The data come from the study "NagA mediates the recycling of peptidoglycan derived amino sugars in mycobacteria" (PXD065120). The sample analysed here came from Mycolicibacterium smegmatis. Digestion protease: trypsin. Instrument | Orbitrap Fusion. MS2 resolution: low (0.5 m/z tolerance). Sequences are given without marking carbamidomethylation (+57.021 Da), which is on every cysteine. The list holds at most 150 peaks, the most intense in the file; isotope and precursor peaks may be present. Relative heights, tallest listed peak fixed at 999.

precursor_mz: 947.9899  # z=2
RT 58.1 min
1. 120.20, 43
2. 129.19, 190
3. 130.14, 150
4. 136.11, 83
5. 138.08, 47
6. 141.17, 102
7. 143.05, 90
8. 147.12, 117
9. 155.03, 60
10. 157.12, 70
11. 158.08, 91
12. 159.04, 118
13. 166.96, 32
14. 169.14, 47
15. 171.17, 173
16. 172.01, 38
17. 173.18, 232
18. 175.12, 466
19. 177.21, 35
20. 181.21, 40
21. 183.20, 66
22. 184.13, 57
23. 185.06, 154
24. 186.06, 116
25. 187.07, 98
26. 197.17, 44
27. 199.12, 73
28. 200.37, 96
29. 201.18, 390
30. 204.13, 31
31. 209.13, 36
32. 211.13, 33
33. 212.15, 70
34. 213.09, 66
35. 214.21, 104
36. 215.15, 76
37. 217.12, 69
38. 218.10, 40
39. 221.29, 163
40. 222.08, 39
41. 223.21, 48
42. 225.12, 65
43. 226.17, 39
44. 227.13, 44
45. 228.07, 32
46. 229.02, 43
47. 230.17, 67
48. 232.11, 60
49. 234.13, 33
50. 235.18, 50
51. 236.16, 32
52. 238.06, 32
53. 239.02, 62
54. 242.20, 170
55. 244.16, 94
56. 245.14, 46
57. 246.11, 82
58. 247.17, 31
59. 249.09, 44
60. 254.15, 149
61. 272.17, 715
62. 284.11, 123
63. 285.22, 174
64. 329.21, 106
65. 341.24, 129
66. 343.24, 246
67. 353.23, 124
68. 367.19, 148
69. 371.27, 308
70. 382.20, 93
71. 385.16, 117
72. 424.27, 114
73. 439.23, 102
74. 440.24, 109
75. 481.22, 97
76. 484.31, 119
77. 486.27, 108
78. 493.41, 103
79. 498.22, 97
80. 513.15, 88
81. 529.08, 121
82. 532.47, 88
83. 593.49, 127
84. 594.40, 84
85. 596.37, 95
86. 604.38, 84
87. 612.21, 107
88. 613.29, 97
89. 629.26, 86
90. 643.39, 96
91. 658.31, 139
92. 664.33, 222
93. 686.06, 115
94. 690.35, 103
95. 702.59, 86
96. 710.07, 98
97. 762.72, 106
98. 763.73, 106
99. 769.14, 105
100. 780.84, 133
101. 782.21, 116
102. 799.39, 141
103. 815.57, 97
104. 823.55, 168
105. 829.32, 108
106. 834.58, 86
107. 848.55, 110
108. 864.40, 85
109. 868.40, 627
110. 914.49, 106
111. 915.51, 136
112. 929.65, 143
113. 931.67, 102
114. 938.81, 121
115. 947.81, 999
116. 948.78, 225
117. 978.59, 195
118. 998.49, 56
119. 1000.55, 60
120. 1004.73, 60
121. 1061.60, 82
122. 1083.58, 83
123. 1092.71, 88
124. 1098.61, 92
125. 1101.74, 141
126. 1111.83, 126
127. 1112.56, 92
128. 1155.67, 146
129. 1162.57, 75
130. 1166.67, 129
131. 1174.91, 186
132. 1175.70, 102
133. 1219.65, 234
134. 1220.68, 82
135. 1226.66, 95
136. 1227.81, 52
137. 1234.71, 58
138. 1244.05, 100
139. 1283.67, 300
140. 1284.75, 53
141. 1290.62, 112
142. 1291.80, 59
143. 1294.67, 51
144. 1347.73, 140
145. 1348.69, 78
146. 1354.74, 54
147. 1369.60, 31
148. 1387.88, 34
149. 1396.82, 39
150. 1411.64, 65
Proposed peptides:
1. TVAVLGAGTM[+15.9949]GSGIATVM[+15.9949]AR, probability 99%
Chemical formula: C78H139N23O27S2
Calculated mass: 1893.9652 Da
Mass error: +0.0 ppm
Intensity explained: 25%
Backbone bonds with an ion: 13 of 19
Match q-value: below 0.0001
Source protein: 3-hydroxybutyryl-CoA dehydrogenase (MSMEG_4116, A0QZR0)
Protein positions: 11-30
Precursor neutral mass: 1893.965 Da
Interpreted peaks: 175.12 y1, 246.11 y2, 593.49 y5, 664.33 y6, 834.58 y8, 978.59 y10, 1226.66 y12, 1283.67 y13, 1354.74 y14, 1411.64 y15, 201.18 b2, 272.17 b3, 371.27 b4, 484.31 b5, 1061.60 b12, 157.12 y1-H2O, 158.08 y1-NH3, 183.20 b2-H2O, 254.15 b3-H2O, 353.23 b4-H2O, 173.18 a2, 244.16 a3, 343.24 a4, 1227.81 y12 iso1